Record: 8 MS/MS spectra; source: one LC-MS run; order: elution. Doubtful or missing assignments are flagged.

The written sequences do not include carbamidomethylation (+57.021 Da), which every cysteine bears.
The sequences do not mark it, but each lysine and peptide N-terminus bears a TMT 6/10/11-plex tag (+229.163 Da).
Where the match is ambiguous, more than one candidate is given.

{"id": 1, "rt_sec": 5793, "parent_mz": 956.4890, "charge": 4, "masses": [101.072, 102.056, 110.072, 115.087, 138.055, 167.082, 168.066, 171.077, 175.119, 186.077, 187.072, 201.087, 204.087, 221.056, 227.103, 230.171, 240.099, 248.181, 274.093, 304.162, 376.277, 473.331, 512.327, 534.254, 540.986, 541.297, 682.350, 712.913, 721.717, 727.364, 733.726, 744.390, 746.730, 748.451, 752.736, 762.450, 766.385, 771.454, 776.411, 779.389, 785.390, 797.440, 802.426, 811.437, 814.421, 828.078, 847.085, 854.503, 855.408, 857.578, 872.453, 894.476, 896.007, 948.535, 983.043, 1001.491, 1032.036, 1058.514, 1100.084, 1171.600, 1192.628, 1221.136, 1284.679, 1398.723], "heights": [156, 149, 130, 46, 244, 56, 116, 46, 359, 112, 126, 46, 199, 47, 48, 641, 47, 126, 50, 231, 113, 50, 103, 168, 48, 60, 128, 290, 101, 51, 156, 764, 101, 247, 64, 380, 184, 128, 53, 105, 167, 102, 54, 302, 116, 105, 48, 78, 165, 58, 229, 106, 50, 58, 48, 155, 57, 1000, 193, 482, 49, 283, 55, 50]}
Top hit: NRKPS(ph)LCQVPSTSSTDGAGGLLGEQPLTEER
Posterior probability: 99%
Calculated monoisotopic mass: 3821.9025 Da | Cleavages seen: 15 of 30 | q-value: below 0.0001 | Protein match: Rho GTPase-activating protein 39 (Arhgap39, P59281) | Precursor neutral mass: 3821.927 Da
Fragment ions:
* 1058.514 = y9
* 744.390 = y6
* 230.171 = intact tag
* 1171.600 = y10
* 762.450 = b9-H3PO4^2
* 175.119 = y1
* 811.437 = b9^2
* 712.913 = b8-H3PO4^2
* 1221.136 = b20-H3PO4^2
* 304.162 = y2
* 872.453 = y7
* 1100.084 = b16-H3PO4^2
* 766.385 = b16^3
* 534.254 = y4
* 785.390 = b17^3
* 101.072 = imm Q
* 1001.491 = y8
* 102.056 = imm E
* 187.072 = GE internal
* 894.476 = b11-H2O^2
* 828.078 = b19^3
* 512.327 = b5-H3PO4^2
* 541.297 = b9^3
* 857.578 = b3
* 948.535 = b13-H3PO4^2
* 1032.036 = b14-H2O^2
* 1284.679 = y11
* 802.426 = b9-H2O^2
* 727.364 = y6-NH3
* 1398.723 = y13
* 1192.628 = b19-H3PO4^2
* 847.085 = b20^3

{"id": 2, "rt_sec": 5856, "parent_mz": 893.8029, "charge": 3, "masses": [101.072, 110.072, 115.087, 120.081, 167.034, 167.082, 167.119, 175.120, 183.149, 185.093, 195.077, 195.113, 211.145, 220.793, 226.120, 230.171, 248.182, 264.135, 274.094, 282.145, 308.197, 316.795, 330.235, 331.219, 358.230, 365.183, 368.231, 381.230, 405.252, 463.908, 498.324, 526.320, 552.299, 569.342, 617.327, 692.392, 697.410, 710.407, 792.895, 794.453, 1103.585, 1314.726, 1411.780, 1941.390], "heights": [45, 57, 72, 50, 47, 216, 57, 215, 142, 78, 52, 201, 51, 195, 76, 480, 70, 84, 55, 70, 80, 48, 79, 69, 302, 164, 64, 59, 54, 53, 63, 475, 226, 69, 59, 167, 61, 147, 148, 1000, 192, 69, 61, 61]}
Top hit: GAPAPSPPTS(ph)PPPLPPDPQPSPLR
Posterior probability: 75%
Other candidates: GAPAPSPPT(ph)SPPPLPPDPQPSPLR, probability 10%; something else, probability 15%
The peaks do not settle the modification site.
Protein match: IQ motif and SEC7 domain-containing protein 3 (Iqsec3, Q3TES0) | Precursor neutral mass: 2678.387 Da
Fragment ions under the best match:
* 794.453 = y7
* 230.171 = intact tag
* 526.320 = b4
* 358.230 = b2
* 552.299 = y10^2
* 167.082 = PS-H2O internal
* 175.120 = y1
* 195.113 = PP internal
* 1103.585 = y10
* 692.392 = b6-H2O
* 710.407 = b6
* 183.149 = PL-CO internal
* 264.135 = PSP-H2O internal
* 308.197 = PPL internal
* 330.235 = a2
* 185.093 = PS internal
* 226.120 = PQ internal
* 282.145 = PSP internal
* 569.342 = y5
* 368.231 = y3-NH3
* 498.324 = a4
* 617.327 = PPLPPD internal
* 167.119 = PP-CO internal
* 405.252 = PPPL internal
* 211.145 = PL internal
* 101.072 = imm Q

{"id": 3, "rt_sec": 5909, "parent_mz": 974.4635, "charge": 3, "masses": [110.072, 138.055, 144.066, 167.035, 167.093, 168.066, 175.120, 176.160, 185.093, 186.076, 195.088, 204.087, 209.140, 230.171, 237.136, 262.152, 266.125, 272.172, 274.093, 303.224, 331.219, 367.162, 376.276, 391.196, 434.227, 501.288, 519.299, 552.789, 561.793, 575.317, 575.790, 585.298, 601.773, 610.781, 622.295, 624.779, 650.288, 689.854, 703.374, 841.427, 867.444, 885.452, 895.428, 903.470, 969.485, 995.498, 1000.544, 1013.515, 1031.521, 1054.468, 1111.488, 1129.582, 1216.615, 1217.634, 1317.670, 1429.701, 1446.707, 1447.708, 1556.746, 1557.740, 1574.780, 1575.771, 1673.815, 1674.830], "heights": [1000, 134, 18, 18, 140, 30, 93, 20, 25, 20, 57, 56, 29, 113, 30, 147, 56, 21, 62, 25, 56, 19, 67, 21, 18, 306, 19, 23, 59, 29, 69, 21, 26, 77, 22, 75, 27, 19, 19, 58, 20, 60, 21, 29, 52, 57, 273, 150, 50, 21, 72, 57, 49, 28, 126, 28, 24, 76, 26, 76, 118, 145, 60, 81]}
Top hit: TTSPAT(ph)DAGHVQETSEPSLQALESR
Posterior probability: 75%
Other candidates: TTS(ph)PATDAGHVQETSEPSLQALESR, probability 20%
The peaks do not settle the modification site.
Protein match: Aminoacyl tRNA synthase complex-interacting multifunctional protein 2 (Aimp2, Q8R010) | Precursor neutral mass: 2920.369 Da
Fragment ions under the best match:
* 110.072 = imm H
* 501.288 = b3-H2O
* 1000.544 = y9
* 1013.515 = b9-H3PO4
* 262.152 = y2
* 1575.771 = y14 M+1
* 167.093 = GH-CO internal
* 1317.670 = y12
* 1574.780 = y14
* 230.171 = intact tag
* 175.120 = y1
* 1557.740 = y14-NH3
* 624.779 = b10^2
* 1111.488 = b9
* 575.790 = b10-H3PO4^2
* 885.452 = b7-H3PO4
* 1129.582 = y10
* 195.088 = GH internal
* 331.219 = b1
* 266.125 = AGH internal
* 1216.615 = y11
* 237.136 = HV internal
* 209.140 = HV-CO internal
* 575.317 = y5
* 1556.746 = y14-H2O
* 185.093 = SP internal
* 303.224 = a1
* 1446.707 = y13
* 1054.468 = b8
* 391.196 = y3
* 519.299 = b3
* 703.374 = y6

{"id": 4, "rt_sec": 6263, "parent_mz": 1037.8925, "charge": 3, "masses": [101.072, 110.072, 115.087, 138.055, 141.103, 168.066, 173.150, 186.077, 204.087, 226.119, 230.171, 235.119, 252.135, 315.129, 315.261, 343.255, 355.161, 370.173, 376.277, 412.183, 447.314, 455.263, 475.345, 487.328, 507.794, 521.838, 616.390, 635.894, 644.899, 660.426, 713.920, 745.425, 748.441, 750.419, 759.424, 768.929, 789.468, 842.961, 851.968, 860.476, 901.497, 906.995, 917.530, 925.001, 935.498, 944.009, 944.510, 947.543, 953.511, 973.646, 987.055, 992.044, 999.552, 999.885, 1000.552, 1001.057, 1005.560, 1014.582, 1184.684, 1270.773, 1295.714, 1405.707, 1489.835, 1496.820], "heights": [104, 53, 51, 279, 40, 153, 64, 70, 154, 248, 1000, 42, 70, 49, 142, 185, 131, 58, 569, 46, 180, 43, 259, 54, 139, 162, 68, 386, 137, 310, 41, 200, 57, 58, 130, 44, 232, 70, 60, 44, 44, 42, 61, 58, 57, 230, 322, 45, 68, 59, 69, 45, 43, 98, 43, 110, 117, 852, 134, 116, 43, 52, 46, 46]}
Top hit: ISSVKS(ph)LDSCPSQGLPQEGQVK
Posterior probability: 95%
Calculated monoisotopic mass: 3110.6292 Da | Cleavages seen: 11 of 21 | Precursor neutral mass: 3110.656 Da
Fragment ions:
* 230.171 = intact tag
* 1014.582 = y7
* 376.277 = y1
* 635.894 = b8-H3PO4^2
* 944.510 = b14-H3PO4^2 M+1
* 660.426 = y4
* 475.345 = y2
* 226.119 = PQ internal
* 789.468 = y5
* 944.009 = b14-H3PO4^2
* 343.255 = b1
* 521.838 = b6-H3PO4^2
* 315.261 = a1
* 507.794 = y7^2
* 1184.684 = y9
* 355.161 = PQE internal
* 759.424 = b10-H3PO4^2
* 1270.773 = b8-H3PO4
* 101.072 = imm Q
* 616.390 = b4
* 917.530 = y6
* 973.646 = b5
* 370.173 = PSQG internal
* 487.328 = b5^2
* 315.129 = QEG internal
* 1496.820 = y12
* 412.183 = PQEG internal
* 1000.552 = b15-H3PO4^2
* 1295.714 = y10-NH3

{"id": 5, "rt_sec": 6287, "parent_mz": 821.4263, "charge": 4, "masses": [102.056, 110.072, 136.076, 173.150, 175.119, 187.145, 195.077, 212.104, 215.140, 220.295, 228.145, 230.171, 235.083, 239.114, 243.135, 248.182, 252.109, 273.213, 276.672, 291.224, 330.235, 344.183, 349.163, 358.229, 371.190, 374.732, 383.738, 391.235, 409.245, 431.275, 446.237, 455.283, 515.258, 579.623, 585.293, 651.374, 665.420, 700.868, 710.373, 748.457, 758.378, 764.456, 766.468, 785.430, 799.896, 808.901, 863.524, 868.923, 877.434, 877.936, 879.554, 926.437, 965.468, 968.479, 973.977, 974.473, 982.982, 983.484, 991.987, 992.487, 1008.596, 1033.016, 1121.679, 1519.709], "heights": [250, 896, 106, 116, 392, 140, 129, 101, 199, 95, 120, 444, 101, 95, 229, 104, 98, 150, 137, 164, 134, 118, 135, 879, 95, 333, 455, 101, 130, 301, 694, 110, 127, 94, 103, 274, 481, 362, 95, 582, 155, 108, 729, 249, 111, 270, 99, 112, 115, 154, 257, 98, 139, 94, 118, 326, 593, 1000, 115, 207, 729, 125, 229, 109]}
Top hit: QPPLTLELVPNHTDSLNSSQRLS(ph)PSSR
Posterior probability: 70%
Other candidates: QPPLTLELVPNHTDS(ph)LNSSQRLSPSSR, probability 10%; QPPLTLELVPNHTDSLNSS(ph)QRLSPSSR, probability 10%; QPPLTLELVPNHTDSLNS(ph)SQRLSPSSR, probability 10%
The peaks do not settle the modification site.
Protein match: Ral GTPase-activating protein subunit beta (Ralgapb, Q8BQZ4) | Precursor neutral mass: 3281.676 Da
Fragment ions under the best match:
* 983.484 = y18-H3PO4^2 M+1
* 110.072 = imm H
* 358.229 = b1
* 766.468 = b5
* 1008.596 = b7
* 446.237 = y4
* 982.982 = y18-H3PO4^2
* 748.457 = b5-H2O
* 665.420 = b4
* 230.171 = intact tag
* 175.119 = y1
* 700.868 = y13-H3PO4^2
* 651.374 = PPLTLE internal
* 808.901 = y15-H3PO4^2
* 879.554 = b6
* 102.056 = imm E
* 1121.679 = b8
* 243.135 = LE internal
* 215.140 = LT internal
* 758.378 = y14-H3PO4^2
* 877.936 = y16-H3PO4^2 M+1
* 187.145 = LT-CO internal
* 349.163 = PNH internal
* 330.235 = a1
* 409.245 = PPLT internal
* 515.258 = y5-H3PO4
* 344.183 = TLE internal
* 877.434 = y16-H3PO4^2
* 455.283 = b2
* 212.104 = PN internal
* 252.109 = NH internal
* 239.114 = HT internal

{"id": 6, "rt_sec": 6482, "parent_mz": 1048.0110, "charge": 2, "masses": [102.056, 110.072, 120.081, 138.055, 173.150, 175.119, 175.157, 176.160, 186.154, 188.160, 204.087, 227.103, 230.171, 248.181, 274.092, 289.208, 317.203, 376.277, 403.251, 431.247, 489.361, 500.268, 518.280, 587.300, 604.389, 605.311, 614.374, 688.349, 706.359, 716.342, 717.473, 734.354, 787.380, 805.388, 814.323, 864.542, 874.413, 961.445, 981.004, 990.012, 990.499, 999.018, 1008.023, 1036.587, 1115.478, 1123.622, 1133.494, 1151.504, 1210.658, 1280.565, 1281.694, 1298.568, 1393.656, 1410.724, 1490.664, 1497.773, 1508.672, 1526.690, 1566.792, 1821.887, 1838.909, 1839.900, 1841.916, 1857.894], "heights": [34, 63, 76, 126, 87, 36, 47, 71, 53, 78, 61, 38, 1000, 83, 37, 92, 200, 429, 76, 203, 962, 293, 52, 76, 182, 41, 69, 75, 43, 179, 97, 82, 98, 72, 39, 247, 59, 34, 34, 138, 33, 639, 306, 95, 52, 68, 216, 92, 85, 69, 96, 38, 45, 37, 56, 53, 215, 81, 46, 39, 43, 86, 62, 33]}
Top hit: SNSS(ph)EASSGDFLDLK
Posterior probability: 55%
Other candidates: SNS(ph)SEASSGDFLDLK, probability 35%; SNSSEAS(ph)SGDFLDLK, probability 10%
The peaks do not settle the modification site.
Protein match: Jupiter microtubule associated homolog 1 (Jpt1, P97825) | Precursor neutral mass: 2094.007 Da
Fragment ions under the best match:
* 230.171 = intact tag
* 489.361 = y2
* 999.018 = precursor-H3PO4^2
* 376.277 = y1
* 500.268 = b3-H2O
* 864.542 = y5
* 1133.494 = b10-H3PO4
* 1508.672 = b13-H3PO4
* 431.247 = b2
* 317.203 = b1
* 604.389 = y3
* 716.342 = b5-H3PO4
* 787.380 = b6-H3PO4
* 717.473 = y4
* 1281.694 = y10
* 1036.587 = y7
* 289.208 = a1
* 1210.658 = y9
* 403.251 = a2
* 587.300 = b4-H3PO4
* 120.081 = imm F
* 1280.565 = b11-H3PO4
* 1123.622 = y8
* 874.413 = b7-H3PO4
* 518.280 = b3
* 1566.792 = y13-H3PO4
* 1393.656 = b12-H3PO4
* 814.323 = b5
* 1410.724 = y11
* 102.056 = imm E
* 961.445 = b8-H3PO4

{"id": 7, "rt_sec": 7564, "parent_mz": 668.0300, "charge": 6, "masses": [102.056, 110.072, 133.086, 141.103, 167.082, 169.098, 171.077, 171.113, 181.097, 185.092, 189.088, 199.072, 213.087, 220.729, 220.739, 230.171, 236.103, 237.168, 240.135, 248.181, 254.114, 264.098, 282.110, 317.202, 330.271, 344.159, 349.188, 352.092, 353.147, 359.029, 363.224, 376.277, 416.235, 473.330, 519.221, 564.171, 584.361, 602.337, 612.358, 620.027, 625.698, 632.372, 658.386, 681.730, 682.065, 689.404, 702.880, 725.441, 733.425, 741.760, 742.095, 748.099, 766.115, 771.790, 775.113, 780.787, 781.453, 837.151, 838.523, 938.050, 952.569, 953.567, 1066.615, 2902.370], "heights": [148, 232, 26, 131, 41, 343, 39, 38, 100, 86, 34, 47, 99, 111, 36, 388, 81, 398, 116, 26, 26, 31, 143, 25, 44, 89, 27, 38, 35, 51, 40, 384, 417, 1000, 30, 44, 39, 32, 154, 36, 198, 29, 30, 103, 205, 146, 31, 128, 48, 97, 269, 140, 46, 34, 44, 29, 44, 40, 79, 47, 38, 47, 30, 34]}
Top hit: ADPVLLNNHSNLKPAPTVPAAPSS(ph)PDATSEPK
Posterior probability: 50%
Other candidates: ADPVLLNNHSNLKPAPTVPAAPSSPDAT(ph)SEPK, probability 15%; ADPVLLNNHSNLKPAPTVPAAPS(ph)SPDATSEPK, probability 15%; ADPVLLNNHSNLKPAPT(ph)VPAAPSSPDATSEPK, probability 5%
The peaks do not settle the modification site.
Protein match: Cell cycle exit and neuronal differentiation protein 1 (Cend1, Q9JKC6) | Precursor neutral mass: 4002.136 Da
Fragment ions under the best match:
* 473.330 = y2
* 416.235 = b2
* 237.168 = y2^2
* 230.171 = intact tag
* 376.277 = y1
* 169.098 = PA internal
* 110.072 = imm H
* 682.065 = b15^3 M+1
* 625.698 = b13^3
* 612.358 = b4
* 102.056 = imm E
* 689.404 = y4
* 141.103 = PA-CO internal
* 725.441 = b5
* 240.135 = PAA internal
* 681.730 = b15^3
* 213.087 = DP internal
* 185.092 = PS internal
* 838.523 = b6
* 938.050 = b13^2
* 564.171 = PSS(ph)PD internal
* 167.082 = PS-H2O internal
* 584.361 = y3-H2O
* 171.077 = TS-H2O internal
* 352.092 = PSS(ph) internal
* 952.569 = b7
* 189.088 = TS internal
* 602.337 = b9^2
* 702.880 = b11^2
* 1066.615 = b8
* 780.787 = b18^3

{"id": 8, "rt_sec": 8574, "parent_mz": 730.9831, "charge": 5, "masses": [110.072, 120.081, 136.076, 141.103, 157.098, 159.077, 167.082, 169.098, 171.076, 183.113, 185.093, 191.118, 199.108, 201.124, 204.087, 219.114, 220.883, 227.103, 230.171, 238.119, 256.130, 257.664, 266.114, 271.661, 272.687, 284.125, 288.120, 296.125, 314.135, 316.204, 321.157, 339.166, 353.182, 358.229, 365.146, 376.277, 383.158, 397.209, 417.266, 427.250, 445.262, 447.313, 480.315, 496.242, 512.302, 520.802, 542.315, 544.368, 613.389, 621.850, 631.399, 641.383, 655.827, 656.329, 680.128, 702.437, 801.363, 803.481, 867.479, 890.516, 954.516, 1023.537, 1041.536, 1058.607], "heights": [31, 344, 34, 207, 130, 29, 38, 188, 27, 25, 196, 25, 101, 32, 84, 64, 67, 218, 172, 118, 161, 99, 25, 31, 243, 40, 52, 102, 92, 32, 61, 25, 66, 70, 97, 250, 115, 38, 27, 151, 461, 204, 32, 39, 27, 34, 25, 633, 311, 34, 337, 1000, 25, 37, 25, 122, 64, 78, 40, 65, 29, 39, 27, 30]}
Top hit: GASPVPESSLTADLLS(ph)VDAFAAPSPASTASPAK
Posterior probability: 30%
Other candidates: GASPVPESSLT(ph)ADLLSVDAFAAPSPASTASPAK, probability 30%; GASPVPESSLTADLLSVDAFAAPS(ph)PASTASPAK, probability 30%; GASPVPESS(ph)LTADLLSVDAFAAPSPASTASPAK, probability 10%
The peaks do not settle the modification site.
Protein match: Clathrin coat assembly protein AP180 (Snap91, Q61548) | Precursor neutral mass: 3649.879 Da
Fragment ions under the best match:
* 641.383 = b5
* 544.368 = y3
* 445.262 = b3
* 120.081 = imm F
* 631.399 = y4
* 613.389 = y4-H2O
* 376.277 = y1
* 272.687 = y3^2
* 227.103 = PE internal
* 141.103 = AP-CO internal
* 447.313 = y2
* 185.093 = SP internal
* 169.098 = AP internal
* 230.171 = intact tag
* 256.130 = ASP internal
* 427.250 = b3-H2O
* 157.098 = SP-CO internal
* 702.437 = y5
* 238.119 = ASP-H2O internal
* 296.125 = PES-H2O internal
* 199.108 = PE-CO internal
* 314.135 = PES internal
* 803.481 = y6
* 358.229 = b2
* 353.182 = APSP internal
* 890.516 = y7
* 219.114 = AF internal
* 288.120 = TAD internal
* 867.479 = b7
* 1023.537 = b9-H2O
* 167.082 = SP-H2O internal
* 520.802 = y9-H2O^2
* 621.850 = y11^2
* 201.124 = SL internal
* 316.204 = y4^2
* 1058.607 = y9
* 954.516 = b8
* 159.077 = AS internal
* 1041.536 = b9
* 417.266 = a3
* 191.118 = AF-CO internal
* 542.315 = b4
* 183.113 = SL-H2O internal

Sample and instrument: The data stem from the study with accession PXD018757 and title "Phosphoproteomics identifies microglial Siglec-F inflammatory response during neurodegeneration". The sample originates from Mus musculus. Sample conditions: method: TMT labelled, phosphopeptide enrichment, LC-MS/MS. Cleaved with trypsin. Note that fragmentation was by HCD.